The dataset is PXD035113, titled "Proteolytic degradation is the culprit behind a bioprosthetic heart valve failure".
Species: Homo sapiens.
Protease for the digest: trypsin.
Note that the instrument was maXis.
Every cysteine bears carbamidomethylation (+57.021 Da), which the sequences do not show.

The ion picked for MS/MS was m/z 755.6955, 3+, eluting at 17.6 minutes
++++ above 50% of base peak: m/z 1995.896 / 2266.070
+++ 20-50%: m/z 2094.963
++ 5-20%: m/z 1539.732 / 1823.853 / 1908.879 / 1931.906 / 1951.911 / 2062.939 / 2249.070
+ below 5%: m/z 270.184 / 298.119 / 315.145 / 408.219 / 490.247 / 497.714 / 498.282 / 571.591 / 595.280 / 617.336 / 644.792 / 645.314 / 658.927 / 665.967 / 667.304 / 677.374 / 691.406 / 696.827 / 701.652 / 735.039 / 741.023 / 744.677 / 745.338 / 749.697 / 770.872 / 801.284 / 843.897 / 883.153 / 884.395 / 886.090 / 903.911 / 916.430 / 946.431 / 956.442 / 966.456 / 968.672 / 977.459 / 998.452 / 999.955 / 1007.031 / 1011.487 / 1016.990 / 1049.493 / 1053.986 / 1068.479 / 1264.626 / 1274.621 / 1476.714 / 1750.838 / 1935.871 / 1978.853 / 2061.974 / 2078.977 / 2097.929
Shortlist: none found
Measured neutral mass: 2264.065 Da